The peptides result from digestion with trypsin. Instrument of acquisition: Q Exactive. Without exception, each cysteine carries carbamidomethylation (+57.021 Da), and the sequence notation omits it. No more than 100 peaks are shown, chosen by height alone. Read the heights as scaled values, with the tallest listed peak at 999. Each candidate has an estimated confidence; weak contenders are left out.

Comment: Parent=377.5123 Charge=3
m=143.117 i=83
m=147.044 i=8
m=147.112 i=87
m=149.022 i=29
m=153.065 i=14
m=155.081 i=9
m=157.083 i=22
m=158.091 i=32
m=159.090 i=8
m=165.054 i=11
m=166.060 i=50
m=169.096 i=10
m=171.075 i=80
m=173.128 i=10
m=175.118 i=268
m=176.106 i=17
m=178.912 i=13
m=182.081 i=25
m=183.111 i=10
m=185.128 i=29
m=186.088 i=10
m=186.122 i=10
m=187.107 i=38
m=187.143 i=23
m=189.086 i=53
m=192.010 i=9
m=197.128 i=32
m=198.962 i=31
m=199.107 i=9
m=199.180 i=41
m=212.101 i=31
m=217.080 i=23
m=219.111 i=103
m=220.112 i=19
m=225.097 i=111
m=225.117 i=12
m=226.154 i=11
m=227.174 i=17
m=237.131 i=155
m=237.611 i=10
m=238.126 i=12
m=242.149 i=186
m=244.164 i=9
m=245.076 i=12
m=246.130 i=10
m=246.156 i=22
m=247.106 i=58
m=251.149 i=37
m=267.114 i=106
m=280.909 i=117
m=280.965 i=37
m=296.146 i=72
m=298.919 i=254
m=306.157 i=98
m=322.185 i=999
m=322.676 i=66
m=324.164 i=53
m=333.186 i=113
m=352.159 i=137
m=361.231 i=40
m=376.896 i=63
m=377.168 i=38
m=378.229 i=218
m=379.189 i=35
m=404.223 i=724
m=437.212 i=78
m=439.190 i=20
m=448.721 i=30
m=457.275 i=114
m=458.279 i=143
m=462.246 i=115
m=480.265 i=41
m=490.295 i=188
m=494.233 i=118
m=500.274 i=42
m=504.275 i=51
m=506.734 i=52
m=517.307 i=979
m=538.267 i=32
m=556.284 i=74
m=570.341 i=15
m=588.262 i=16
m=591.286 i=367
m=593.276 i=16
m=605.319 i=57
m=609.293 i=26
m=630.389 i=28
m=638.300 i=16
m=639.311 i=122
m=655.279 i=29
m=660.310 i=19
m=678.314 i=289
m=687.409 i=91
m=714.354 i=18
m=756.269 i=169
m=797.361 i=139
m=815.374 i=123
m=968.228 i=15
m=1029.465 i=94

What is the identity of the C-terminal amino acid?
The residue is arginine (R).

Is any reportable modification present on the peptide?
Yes, this peptide carries deamidation on N8.

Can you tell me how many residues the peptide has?
10 residues long.

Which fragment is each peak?
y1 (175.118), y2 (322.185), y3 (437.212), y3^2 (219.111), y4 (494.233), y5 (591.286), y5^2 (296.146), y6 (678.314), y7 (815.374), y9 (1029.465), b2 (217.080), y1-NH3 (158.091), y6-H2O (660.310), y7-H2O (797.361), y8-H2O^2 (448.721), a2 (189.086), int VHS-H2O (306.157), int VHS (324.164), int DVH (352.159), int DVHS (439.190)

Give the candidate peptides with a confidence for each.
TDVHSPGN(deam)FR
Reliability: firm
Could also be: none close

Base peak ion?
The peak at m/z 322.185 is assigned to y2, which represents the last 2 residues (FR), charge 1+.

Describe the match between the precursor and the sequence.
The computed m/z is 377.5124; the error is therefore -0.1 ppm.